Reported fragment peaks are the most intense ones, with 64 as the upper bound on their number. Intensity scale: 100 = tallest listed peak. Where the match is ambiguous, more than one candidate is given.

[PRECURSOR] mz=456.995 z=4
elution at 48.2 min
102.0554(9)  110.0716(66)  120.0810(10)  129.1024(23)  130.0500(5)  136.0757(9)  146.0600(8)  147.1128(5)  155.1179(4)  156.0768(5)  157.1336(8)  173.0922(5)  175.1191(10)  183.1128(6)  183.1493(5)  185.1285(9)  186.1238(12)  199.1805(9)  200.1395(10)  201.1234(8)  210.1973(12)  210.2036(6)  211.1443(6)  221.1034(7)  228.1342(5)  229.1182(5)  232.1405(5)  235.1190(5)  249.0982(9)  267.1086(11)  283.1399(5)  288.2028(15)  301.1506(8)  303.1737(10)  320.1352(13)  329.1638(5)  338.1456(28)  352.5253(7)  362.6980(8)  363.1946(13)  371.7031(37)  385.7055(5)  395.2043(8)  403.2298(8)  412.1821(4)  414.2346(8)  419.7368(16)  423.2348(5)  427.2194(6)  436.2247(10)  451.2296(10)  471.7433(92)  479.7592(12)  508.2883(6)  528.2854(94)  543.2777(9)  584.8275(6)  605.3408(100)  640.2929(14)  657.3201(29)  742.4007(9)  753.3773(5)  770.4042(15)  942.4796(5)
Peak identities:
175.1191 y1 +R
232.1405 y2 +G
395.2043 y3 +Y
508.2883 y4 +L
605.3408 y5 +P
303.1737 y5 2+
742.4007 y6 +H
371.7031 y6 2+
436.2247 y7 2+ +E
942.4796 y8 +A
471.7433 y8 2+
528.2854 y9 2+ +I
352.5253 y9 3+
584.8275 y10 2+ +I
186.1238 b2 +GK
301.1506 b3 +D
414.2346 b4 +L
543.2777 b5 +E
657.3201 b6 +N
329.1638 b6 2+
770.4042 b7 +I
385.7055 b7 2+
427.2194 y7-H2O 2+
283.1399 b3-H2O
640.2929 b6-NH3
753.3773 b7-NH3
157.1336 internal IA-CO
183.1493 internal PL-CO
185.1285 internal IA
200.1395 internal NI-CO
201.1234 internal DL-CO
211.1443 internal PL
228.1342 internal NI
229.1182 internal DL
235.1190 internal HP
249.0982 internal EH-H2O
267.1086 internal EH
320.1352 internal AEH-H2O
338.1456 internal AEH
451.2296 internal IAEH
102.0554 imm(E)
110.0716 imm(H)
136.0757 imm(Y)
First choice: GKDLENIIAEHPLYGR - 99%
Mods: none
Molecular formula: C81H129N23O25
Share of listed intensity explained: 80%
Backbone bonds with an ion: 14 of 15
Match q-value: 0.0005
Protein match: Isoleucine--tRNA ligase (ileS, Q45477)
Neutral mass: 1823.951 Da
Residues the ladder does not order: G1-K2

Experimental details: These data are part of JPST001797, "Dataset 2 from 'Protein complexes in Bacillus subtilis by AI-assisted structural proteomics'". Organism: Bacillus subtilis subsp. subtilis str. 168. Sample conditions: strain: 168; material: cell debris (insoluble fraction); treatment: in-cell crosslinking with DSSO; fraction: SCX 14. Enzyme: trypsin. The experiment used Q Exactive HF as its mass spectrometer.